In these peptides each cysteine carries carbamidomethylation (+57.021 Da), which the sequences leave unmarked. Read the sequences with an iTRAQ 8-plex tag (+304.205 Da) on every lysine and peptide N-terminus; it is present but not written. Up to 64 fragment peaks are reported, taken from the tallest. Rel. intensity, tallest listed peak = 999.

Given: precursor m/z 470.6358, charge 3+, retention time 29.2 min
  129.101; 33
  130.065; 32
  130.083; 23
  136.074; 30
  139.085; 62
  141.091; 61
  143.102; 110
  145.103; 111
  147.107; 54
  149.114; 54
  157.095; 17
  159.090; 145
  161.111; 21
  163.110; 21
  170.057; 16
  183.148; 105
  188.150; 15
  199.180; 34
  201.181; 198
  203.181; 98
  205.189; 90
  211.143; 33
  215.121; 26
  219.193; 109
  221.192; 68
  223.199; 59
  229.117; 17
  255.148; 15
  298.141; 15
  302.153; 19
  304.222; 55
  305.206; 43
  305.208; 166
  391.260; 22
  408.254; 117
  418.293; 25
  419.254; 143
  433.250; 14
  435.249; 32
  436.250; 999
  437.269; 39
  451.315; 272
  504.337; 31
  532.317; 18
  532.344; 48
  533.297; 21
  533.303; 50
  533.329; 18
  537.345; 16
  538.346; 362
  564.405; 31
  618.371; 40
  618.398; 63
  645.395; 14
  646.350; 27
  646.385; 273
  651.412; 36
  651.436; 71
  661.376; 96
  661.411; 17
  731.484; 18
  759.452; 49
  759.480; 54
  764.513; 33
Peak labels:
451.315 y1
538.346 y2
651.436 y3
764.513 y4
436.250 b1
533.303 b2
646.385 b3
408.254 a1
183.148 PI-CO internal
211.143 PI internal
305.208 intact tag
Top candidate: MPILISK (confidence 99%)
Modified residues: only the fixed ones; Cleavages seen: 6 of 6; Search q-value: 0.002; Observed mass: 1408.886 Da

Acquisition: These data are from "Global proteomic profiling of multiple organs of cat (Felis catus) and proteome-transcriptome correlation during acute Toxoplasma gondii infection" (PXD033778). The sample was obtained from Felis catus. Sample conditions: time: 7 days post-infection. Digested with trypsin. The peptides were measured on TripleTOF 5600.